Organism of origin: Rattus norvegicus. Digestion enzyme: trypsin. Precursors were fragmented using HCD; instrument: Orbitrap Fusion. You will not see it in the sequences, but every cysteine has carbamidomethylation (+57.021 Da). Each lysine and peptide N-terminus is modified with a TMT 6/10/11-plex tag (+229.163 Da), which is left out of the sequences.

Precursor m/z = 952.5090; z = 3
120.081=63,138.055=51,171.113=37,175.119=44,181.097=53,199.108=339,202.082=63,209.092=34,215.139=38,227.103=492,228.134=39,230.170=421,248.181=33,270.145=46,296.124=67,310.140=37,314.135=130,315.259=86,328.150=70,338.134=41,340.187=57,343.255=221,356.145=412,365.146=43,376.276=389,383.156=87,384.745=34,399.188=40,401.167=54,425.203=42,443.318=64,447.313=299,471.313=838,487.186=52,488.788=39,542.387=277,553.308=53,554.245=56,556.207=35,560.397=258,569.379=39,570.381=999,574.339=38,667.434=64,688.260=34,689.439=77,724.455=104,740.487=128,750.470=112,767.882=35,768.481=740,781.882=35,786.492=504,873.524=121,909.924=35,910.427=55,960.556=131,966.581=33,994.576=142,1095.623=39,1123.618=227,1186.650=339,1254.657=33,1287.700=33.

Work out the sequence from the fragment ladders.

Taking the precursor at m/z 952.5090 with its charge of 3+, we get a neutral mass of 2854.505 Da.

The y ions, taken from the C-terminus, build up from water plus a proton (19.018):
y1 376.276: +357.258 = K(+229.16)
y2 447.313: +71.037 = A
y3 560.397: +113.084 = L/I
y4 689.439: +129.042 = E
y5 786.492: +97.053 = P
y6 873.524: +87.032 = S
y7 960.556: +87.032 = S
y9 1186.650: +226.094 = a mass that would fit E + P
y10 1287.700: +101.050 = T
From: last y ion; to: whole peptide (MH+); difference: 1567.81 = an open gap

Take a proton (1.007) as the start and read the b series from the N-terminus:
b1 343.255: +342.248 = L/I with the terminal +229.16
b2 471.313: +128.058 = Q
b3 570.381: +99.068 = V
b4 667.434: +97.053 = P
b5 768.481: +101.047 = T
b7 994.576: +226.095 = a mass that would fit E + P
b8 1123.618: +129.042 = E
b9 1254.657: +131.039 = M

Across the two ladders, b 1254.657 to the complement of y 1287.700: 314.16 = an open gap

That gives LQVPT(226.095 Da)EM(314.16 Da)T(226.094 Da)SSPELAK; these steps do not settle the rest. L stands for leucine or isoleucine, which have the same mass.

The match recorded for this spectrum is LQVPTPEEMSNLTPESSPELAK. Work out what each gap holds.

PE weighs 226.095, for the gap of 226.095.
SNL weighs 314.159, for the gap of 314.16.
PE weighs 226.095, for the gap of 226.094.
Total: 2854.504 Da calculated, 2854.505 Da from the precursor.

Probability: 99%
Peak labels: [(376.276, "y1"), (447.313, "y2"), (560.397, "y3"), (689.439, "y4"), (786.492, "y5"), (873.524, "y6"), (960.556, "y7"), (1186.650, "y9"), (1287.700, "y10"), (343.255, "b1"), (471.313, "b2"), (570.381, "b3"), (667.434, "b4"), (768.481, "b5"), (994.576, "b7"), (1123.618, "b8"), (1254.657, "b9"), (384.745, "y5-H2O 2+"), (750.470, "b5-H2O"), (315.259, "a1"), (443.318, "a2"), (542.387, "a3"), (740.487, "a5"), (966.581, "a7"), (1095.623, "a8"), (171.113, "int(PT-CO)"), (181.097, "int(PT-H2O)"), (199.108, "int(PT)"), (202.082, "int(SN)"), (209.092, "int(PE-H2O)"), (215.139, "int(LT)"), (227.103, "int(PE)"), (228.134, "int(QV)"), (296.124, "int(PES-H2O)"), (310.140, "int(TPE-H2O)"), (314.135, "int(PES)"), (328.150, "int(TPE)"), (338.134, "int(PEE-H2O)"), (340.187, "int(PEL)"), (356.145, "int(PEE)"), (401.167, "int(PESS)"), (425.203, "int(PTPE)"), (487.186, "int(PEEM)"), (554.245, "int(PTPEE)"), (688.260, "int(PEEMSN)"), (230.170, "whole tag")]